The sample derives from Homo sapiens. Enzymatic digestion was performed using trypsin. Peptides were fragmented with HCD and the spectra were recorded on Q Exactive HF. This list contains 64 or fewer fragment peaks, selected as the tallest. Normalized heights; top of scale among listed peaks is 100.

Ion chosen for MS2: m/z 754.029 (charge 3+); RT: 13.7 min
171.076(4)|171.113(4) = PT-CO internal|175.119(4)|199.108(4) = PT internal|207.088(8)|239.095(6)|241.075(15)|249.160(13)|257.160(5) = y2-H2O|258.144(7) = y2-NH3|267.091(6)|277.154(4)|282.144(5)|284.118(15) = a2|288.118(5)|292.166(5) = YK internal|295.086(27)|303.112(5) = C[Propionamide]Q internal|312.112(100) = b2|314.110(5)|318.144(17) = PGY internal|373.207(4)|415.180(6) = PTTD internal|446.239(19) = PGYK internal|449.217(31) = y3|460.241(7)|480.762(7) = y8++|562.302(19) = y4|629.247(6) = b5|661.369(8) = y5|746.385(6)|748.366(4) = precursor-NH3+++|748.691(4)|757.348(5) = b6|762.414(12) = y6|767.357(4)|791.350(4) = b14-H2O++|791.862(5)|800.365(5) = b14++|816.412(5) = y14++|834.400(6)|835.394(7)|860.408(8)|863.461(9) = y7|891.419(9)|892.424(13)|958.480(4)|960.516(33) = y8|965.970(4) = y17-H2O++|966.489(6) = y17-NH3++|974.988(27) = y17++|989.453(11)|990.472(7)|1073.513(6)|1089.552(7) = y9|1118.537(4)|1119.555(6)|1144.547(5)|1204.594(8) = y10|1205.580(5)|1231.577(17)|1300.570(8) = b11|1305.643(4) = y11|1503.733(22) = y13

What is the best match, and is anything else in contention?
C[Propionamide]HPGYKPTTDEPTTVIC[Propionamide]QK
Posterior probability: 0.99
Alternatives: none

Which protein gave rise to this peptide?
C4b-binding protein alpha chain (C4BPA, P04003), residues 332 to 350.